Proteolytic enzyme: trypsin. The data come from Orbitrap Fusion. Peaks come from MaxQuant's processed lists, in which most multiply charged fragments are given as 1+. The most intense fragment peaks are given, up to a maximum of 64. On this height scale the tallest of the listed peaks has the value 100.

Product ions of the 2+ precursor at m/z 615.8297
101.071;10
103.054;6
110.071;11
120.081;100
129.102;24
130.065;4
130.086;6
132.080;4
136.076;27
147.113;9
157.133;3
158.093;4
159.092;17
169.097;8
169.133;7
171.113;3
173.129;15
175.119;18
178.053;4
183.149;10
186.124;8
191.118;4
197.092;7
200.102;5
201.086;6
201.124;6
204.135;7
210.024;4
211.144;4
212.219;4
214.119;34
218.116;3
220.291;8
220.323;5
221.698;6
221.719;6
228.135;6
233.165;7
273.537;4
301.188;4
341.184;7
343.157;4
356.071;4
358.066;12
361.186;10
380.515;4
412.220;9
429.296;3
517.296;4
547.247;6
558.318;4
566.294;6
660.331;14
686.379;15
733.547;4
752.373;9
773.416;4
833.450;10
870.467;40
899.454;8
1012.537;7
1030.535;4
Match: VNFPIIADADR
Posterior probability: 0.99
Other contenders: none close
Calculated monoisotopic mass: 1229.6404 Da
Error: +3.6 ppm
Order not fixed by the main ion series: A7-D8, A9-D10
Annotated peaks: 120.081 = F immonium, 158.093 = y1-NH3, 175.119 = y1, 183.149 = internal PI-CO, 186.124 = a2, 197.092 = b2-NH3, 211.144 = internal PI, 214.119 = b2, 361.186 = b3, 547.247 = y5, 566.294 = y10 2+, 660.331 = y6, 773.416 = y7, 870.467 = b8